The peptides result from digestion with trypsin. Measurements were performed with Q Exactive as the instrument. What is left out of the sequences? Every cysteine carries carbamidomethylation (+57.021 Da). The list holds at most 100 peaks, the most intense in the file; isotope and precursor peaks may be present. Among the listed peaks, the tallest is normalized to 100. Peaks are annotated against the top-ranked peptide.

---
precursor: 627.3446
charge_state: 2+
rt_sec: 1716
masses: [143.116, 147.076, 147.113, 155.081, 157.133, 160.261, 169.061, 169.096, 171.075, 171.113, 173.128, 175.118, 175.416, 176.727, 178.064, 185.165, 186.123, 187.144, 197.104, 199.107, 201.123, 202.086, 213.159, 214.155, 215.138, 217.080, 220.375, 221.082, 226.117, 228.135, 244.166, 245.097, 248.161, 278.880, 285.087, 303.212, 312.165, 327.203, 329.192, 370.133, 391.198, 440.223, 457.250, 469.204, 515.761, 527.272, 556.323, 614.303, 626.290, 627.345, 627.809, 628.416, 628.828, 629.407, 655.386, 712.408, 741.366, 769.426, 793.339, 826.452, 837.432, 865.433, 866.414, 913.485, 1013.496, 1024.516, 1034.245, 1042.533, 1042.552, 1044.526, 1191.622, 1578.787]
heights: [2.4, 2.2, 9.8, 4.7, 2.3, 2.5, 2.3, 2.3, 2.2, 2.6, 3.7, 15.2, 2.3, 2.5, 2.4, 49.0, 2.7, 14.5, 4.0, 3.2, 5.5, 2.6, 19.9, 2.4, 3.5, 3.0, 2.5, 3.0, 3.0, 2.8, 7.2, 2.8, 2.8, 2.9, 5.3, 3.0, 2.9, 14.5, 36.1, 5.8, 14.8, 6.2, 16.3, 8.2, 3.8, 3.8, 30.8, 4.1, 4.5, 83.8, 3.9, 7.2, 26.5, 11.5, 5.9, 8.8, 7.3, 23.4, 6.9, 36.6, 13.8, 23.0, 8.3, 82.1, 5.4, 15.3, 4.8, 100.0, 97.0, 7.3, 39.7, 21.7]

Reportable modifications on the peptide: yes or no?
Negative.

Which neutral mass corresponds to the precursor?
Result 1252.675 Da; calc: (m/z − 1.00728) × 2.

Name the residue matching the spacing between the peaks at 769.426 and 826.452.
The peaks are 57.026 apart, matching glycine (G) with residue mass 57.021.

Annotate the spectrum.
175.118 [y1], 329.192 [y3], 457.250 [y4], 556.323 [y5], 655.386 [y6], 712.408 [y7], 769.426 [y8], 826.452 [y9], 913.485 [y10], 213.159 [b2], 312.165 [y3-NH3], 440.223 [y4-NH3], 1024.516 [y11-NH3], 185.165 [a2], 627.345 [p++], 155.081 [PG internal], 226.117 [QP internal], 228.135 [VQ internal], 327.203 [VVQ internal]

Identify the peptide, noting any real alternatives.
LVQSGGGVVQPGR
P(correct): 0.90

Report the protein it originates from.
Immunoglobulin gamma-1 heavy chain (P0DOX5), residues 4 to 16.